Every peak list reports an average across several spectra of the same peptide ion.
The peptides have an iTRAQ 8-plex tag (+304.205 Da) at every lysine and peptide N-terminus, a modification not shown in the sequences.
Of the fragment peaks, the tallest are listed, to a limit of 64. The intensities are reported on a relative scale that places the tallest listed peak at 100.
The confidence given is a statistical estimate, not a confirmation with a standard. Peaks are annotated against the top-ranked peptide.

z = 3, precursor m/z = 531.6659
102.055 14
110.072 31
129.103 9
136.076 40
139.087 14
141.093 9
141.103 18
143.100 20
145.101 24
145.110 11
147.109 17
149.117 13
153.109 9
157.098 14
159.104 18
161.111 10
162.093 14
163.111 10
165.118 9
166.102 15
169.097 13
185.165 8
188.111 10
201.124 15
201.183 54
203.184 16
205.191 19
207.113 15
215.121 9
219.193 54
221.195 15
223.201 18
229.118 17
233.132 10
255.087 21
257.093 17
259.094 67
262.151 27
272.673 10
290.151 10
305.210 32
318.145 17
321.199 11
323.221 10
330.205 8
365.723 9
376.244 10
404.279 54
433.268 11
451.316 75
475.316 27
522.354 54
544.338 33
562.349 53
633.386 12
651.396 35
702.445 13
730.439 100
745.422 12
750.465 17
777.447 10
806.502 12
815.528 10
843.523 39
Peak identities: 451.32 -> y1 +K; 522.35 -> y2 +A; 651.40 -> y3 +E; 750.47 -> y4 +V; 404.28 -> b1 +V; 475.32 -> b2 +A; 562.35 -> b3 +S; 730.44 -> b5 +PA; 843.52 -> b6 +I; 633.39 -> y3-H2O; 544.34 -> b3-H2O; 702.45 -> a5; 815.53 -> a6; 102.06 -> immonium E; 305.21 -> tag ion
Potential peptides:
  VASPAIVEAK, firm, 99%
Formula: C58[13C]14H125N17[15N]2O20
Theoretical neutral mass: 1591.9759 Da
Intensity explained: 40%
Stretches of unproven order: P4-A5

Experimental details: Organism of origin: Escherichia coli. Fragmentation was done with HCD.